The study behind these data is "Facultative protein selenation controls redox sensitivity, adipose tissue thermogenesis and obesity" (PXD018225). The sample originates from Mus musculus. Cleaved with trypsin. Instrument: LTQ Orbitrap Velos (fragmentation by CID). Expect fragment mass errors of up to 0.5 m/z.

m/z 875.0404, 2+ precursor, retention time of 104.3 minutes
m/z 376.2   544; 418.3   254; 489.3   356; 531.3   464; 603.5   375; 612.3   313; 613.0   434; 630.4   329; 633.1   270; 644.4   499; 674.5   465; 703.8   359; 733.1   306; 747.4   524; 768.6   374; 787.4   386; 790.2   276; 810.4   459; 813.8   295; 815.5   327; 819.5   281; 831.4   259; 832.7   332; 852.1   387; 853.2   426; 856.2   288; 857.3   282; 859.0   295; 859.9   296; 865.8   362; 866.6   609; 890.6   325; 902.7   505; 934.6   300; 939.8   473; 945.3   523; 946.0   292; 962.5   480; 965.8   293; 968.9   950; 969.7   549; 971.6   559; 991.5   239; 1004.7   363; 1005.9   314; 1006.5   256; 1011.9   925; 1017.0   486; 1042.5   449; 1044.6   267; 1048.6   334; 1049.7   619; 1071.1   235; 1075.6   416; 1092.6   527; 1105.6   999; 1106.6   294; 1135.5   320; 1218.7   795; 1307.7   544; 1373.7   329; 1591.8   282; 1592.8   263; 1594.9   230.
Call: [+229.1629]-STIIGNFIANLK[+229.1629] (confident, 99%)
PTMs: a TMT 6/10/11-plex tag on the N-terminus and a TMT 6/10/11-plex tag on K12
Theoretical neutral mass: 1748.0602 Da
Bonds covered: 10 of 11
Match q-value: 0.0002
Species: Mus musculus
Order not shown by the fragments: S1-T2
Labelled peaks:
| m/z | ion |
|---|---|
| 376.2 | y1 |
| 418.3 | b2 |
| 489.3 | y2 |
| 531.3 | b3 |
| 603.5 | y3 |
| 644.4 | b4 |
| 674.5 | y4 |
| 787.4 | y5 |
| 815.5 | b6 |
| 865.8 | precursor-H2O++ |
| 934.6 | y6 |
| 962.5 | b7 |
| 1048.6 | y7 |
| 1075.6 | b8 |
| 1105.6 | y8 |
| 1106.6 | y8 iso1 |
| 1218.7 | y9 |
| 1373.7 | b11 |